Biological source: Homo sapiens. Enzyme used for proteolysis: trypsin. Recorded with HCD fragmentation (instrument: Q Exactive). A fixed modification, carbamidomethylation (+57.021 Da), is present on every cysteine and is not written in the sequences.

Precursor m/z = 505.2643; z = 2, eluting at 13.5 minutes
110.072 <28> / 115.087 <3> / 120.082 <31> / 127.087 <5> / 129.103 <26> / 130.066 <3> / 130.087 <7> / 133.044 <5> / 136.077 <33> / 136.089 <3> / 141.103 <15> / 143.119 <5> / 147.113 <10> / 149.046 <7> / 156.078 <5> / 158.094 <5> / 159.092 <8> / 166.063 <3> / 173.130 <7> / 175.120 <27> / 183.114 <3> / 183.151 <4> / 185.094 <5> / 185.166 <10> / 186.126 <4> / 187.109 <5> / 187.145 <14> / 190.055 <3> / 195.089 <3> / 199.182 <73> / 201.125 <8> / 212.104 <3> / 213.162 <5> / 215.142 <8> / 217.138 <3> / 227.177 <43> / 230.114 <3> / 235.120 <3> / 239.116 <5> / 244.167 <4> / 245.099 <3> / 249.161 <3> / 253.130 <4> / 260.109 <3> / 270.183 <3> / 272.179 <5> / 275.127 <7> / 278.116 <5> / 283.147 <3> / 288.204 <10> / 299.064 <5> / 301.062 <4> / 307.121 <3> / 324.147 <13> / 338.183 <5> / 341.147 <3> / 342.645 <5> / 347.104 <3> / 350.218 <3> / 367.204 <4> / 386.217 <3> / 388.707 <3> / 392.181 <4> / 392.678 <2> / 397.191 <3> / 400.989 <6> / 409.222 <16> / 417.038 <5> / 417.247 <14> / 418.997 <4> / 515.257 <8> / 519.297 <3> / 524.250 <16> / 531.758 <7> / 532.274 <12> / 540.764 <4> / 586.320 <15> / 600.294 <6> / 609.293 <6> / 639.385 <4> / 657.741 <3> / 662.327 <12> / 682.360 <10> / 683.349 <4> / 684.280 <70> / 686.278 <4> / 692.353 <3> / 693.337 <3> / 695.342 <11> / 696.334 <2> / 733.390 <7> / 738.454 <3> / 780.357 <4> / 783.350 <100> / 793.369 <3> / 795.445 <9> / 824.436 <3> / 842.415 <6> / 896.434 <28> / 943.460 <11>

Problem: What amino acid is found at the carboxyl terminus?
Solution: Arginine (R).

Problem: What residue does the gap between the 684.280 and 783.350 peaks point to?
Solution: The step is 99.070; valine (V) has residue mass 99.068 and matches it.

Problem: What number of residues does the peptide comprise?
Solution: 8 amino acid residues.

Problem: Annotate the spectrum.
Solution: y1 +R 175.120; y2 +Y 338.183; y3 +A 409.222; y4 +D 524.250; y5 +C 684.280; y5^2 342.645; y6 +V 783.350; y6^2 392.181; y7 +L 896.434; b2 +IL 227.177; y1-NH3 158.094; a2 199.182; int. LV-CO 185.166; int. LV 213.162; int. VC 260.109; int. CDA 347.104; imm. C(cam) 133.044; imm. Y 136.077

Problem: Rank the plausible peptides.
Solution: {"ILVCDAYR": 0.99}

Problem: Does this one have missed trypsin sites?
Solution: No missed sites.

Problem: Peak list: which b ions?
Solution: b2.

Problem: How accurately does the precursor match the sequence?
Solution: The m/z should be 505.2604 in theory, so the error is +7.7 ppm.

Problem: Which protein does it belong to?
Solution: Coatomer subunit beta (COPB1, P53618), residues 99 to 106.